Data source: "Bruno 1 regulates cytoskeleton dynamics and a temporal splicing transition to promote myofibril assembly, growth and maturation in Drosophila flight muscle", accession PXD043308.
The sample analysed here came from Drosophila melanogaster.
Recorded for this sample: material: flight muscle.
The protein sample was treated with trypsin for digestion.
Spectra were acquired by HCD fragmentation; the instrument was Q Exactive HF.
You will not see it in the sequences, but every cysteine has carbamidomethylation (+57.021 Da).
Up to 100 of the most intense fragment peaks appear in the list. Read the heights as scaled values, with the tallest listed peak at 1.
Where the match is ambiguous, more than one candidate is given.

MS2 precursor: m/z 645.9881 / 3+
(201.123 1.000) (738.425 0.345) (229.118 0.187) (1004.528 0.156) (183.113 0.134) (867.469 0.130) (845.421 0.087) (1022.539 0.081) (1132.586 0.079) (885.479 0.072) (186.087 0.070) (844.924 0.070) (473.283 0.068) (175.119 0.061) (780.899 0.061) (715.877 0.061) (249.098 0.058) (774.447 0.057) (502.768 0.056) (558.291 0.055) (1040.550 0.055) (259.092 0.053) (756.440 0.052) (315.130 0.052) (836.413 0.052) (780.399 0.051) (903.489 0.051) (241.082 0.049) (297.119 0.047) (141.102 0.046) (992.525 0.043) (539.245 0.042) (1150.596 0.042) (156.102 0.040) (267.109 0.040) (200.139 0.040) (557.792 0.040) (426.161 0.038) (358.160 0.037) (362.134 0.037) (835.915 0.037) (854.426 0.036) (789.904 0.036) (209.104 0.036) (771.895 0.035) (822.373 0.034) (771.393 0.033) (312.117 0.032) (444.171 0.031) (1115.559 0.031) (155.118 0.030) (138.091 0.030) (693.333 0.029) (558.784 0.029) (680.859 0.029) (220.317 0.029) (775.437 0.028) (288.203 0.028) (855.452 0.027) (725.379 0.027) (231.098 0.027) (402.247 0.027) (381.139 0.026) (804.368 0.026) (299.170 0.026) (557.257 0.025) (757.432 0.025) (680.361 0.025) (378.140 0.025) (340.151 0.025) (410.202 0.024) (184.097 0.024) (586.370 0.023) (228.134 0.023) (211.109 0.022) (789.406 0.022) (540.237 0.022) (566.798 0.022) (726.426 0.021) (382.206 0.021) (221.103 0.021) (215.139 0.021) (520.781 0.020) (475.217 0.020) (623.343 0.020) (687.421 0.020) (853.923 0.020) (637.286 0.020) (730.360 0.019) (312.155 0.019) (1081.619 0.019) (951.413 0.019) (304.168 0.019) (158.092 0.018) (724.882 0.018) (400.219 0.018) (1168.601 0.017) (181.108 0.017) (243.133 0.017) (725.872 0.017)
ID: DLEEAN[Ammonia-loss]IQHESTLANLR
Est. probability: 0.70
Precursor neutral mass: 1934.942 Da
Labelled peaks: 175.12 -> y1; 288.20 -> y2; 402.25 -> y3; 473.28 -> y4; 586.37 -> y5; 687.42 -> y6; 774.45 -> y7; 903.49 -> y8; 1040.55 -> y9; 520.78 -> y9++; 1168.60 -> y10; 725.38 -> y13++; 789.90 -> y14++; 854.43 -> y15++; 229.12 -> b2; 358.16 -> b3; 158.09 -> y1-NH3; 756.44 -> y7-H2O; 757.43 -> y7-NH3; 885.48 -> y8-H2O; 1022.54 -> y9-H2O; 1150.60 -> y10-H2O; 680.86 -> y12-H2O++; 780.90 -> y14-H2O++; 845.42 -> y15-H2O++; 211.11 -> b2-H2O; 340.15 -> b3-H2O; 540.24 -> b5-H2O; 201.12 -> a2; 186.09 -> int AN; 200.14 -> int NL-CO; 215.14 -> int TL; 228.13 -> int NL; 231.10 -> int EE-CO; 241.08 -> int EE-H2O; 243.13 -> int LE; 249.10 -> int HE-H2O; 259.09 -> int EE; 267.11 -> int HE; 299.17 -> int LAN; 400.22 -> int TLAN; 410.20 -> int AN[Ammonia-loss]IQ